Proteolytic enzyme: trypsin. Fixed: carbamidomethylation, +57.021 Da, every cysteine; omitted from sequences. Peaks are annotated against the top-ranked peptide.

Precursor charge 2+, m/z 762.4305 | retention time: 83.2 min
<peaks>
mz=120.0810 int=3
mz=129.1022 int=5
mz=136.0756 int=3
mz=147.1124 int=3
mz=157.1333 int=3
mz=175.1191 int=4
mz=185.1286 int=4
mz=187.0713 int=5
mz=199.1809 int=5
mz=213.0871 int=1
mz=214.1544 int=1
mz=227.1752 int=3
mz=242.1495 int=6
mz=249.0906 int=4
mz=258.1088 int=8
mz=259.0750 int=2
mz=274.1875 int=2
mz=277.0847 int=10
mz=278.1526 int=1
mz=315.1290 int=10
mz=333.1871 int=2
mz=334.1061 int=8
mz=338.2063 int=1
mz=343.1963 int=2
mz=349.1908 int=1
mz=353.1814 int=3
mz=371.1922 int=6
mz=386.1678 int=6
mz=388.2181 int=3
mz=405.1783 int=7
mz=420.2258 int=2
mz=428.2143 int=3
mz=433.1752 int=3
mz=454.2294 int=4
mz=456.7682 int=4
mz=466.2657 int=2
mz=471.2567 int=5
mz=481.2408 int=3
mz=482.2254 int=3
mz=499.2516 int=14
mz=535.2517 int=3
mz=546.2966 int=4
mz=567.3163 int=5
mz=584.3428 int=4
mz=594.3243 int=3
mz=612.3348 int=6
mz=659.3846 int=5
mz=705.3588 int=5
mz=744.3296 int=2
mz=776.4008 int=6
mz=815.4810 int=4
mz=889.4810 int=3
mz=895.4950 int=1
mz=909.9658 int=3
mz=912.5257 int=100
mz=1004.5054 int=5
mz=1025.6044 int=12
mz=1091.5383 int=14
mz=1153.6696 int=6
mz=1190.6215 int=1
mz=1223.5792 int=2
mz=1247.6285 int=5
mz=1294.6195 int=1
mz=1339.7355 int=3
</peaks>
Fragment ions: a2 (157.1333), y1 (175.1191), b2 (185.1286), internal GE (187.0713), a3 (214.1544), b3 (242.1495), internal EQ (258.1088), internal GEQ (315.1290), y3 (333.1871), a4 (343.1963), b4-H2O (353.1814), b4 (371.1922), internal AGEQ (386.1678), internal GEQL (428.2143), y9^2 (456.7682), a5 (471.2567), b5-H2O (481.2408), b5-NH3 (482.2254), b5 (499.2516), y5 (546.2966), a6 (584.3428), b6-H2O (594.3243), b6 (612.3348), y6 (659.3846), y8 (815.4810), y9-NH3 (895.4950), y9 (912.5257), y10 (1025.6044), y11 (1153.6696), y13 (1339.7355)
Shortlist:
* IAGEQLPGVINVSAR	99%
Molecular formula: C66H114N20O21; Explained intensity: 65%; Backbone bonds with an ion: 10 of 14; Measured neutral mass: 1522.846 Da; Order not shown by the fragments: I1-A2, G8-V9, N11-V12, S13-A14
Probable co-eluting peptide: M(ox)EGVSDIAGIDAAMK, charge 2, m/z 762.36; its peaks: y1 (147.1124), b2 (277.0847), y2 (278.1526), b3 (334.1061), y3 (349.1908), y4 (420.2258), b4 (433.1752), y5 (535.2517), y7 (705.3588), y8 (776.4008), y9 (889.4810), y10 (1004.5054), y11 (1091.5383), y13 (1247.6285)